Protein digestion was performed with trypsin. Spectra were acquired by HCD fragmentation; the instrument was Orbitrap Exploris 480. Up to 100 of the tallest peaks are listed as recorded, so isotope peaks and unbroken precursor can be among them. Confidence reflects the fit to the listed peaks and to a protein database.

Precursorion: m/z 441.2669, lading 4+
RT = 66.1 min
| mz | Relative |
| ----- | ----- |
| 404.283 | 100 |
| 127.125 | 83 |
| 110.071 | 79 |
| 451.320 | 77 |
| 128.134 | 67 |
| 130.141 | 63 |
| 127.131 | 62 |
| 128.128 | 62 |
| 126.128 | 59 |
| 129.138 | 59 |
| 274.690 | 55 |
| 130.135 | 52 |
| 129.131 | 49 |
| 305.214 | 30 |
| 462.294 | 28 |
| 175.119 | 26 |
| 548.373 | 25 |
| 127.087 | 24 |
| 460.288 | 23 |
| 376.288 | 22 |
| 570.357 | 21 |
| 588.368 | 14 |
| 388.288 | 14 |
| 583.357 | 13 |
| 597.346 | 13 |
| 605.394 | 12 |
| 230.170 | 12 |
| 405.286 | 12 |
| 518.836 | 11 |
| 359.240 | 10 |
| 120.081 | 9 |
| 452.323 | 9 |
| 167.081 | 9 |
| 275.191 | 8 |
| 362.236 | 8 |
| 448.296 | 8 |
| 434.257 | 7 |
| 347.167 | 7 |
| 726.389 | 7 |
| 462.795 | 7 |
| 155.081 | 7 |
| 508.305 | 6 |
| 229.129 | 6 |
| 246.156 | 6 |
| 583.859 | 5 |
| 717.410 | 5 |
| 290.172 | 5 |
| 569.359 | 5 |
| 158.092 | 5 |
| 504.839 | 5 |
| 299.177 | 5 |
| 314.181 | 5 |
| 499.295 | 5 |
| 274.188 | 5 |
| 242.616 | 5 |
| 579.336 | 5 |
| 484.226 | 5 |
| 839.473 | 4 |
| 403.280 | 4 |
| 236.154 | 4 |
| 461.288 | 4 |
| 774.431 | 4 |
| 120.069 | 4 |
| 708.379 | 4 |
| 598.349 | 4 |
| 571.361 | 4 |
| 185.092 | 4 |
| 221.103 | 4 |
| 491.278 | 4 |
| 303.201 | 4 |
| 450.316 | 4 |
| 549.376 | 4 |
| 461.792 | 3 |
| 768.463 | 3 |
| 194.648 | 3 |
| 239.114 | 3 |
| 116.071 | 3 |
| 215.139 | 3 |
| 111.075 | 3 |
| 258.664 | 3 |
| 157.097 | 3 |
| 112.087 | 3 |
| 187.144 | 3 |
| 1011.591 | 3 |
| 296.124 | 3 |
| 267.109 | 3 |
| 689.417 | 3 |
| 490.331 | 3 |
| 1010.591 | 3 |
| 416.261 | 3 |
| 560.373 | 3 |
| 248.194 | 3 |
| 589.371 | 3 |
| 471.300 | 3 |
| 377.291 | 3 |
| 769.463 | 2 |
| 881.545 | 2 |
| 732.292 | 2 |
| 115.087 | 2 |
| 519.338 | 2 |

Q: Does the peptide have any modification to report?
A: Affirmative: a TMTpro tag on the N-terminus and a TMTpro tag on K3.

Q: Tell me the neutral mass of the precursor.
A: The neutral mass is 1761.038 Da, from (m/z − 1.00728) × 4.

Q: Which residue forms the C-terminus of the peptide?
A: Arginine, i.e. R.

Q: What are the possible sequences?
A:
  (+304.21)-EGK(+304.21)LEHTLAR (very high, 99%)

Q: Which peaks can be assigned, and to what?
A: immonium H 110.071, immonium H 13C 111.075, immonium R-NH3 112.087, reporter 126.128, reporter 127.125, reporter 127.131, reporter 128.128, reporter 128.134, reporter 129.131, reporter 129.138, reporter 130.135, reporter 130.141, y1-NH3 158.092, y1 175.119, y2-NH3 229.129, y2 246.156, y5-H2O^2+ 290.172, y5^2+ 299.177, cleaved tag 305.214, y3 359.240, b1 434.257, y4 460.288, y4 13C 461.288, b3^2+ 462.294, b3^2+ 13C 462.795, b2 491.278, b4^2+ 518.836, b4^2+ 13C 519.338, y5-H2O 579.336, b5^2+ 583.357, b5^2+ 13C 583.859, y5 597.346, y5 13C 598.349, y6-H2O 708.379, y6 726.389, y7 839.473

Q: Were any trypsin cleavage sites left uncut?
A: missed=1; after K3.

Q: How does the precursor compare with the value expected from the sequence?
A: The calculated value is m/z 441.2671, and the resulting error is -0.5 ppm.

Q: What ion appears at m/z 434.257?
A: The peak at m/z 434.257 is assigned to b1, which represents the first residue (E), charge 1+.

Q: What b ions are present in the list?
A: b1, b2, b3, b4 and b5.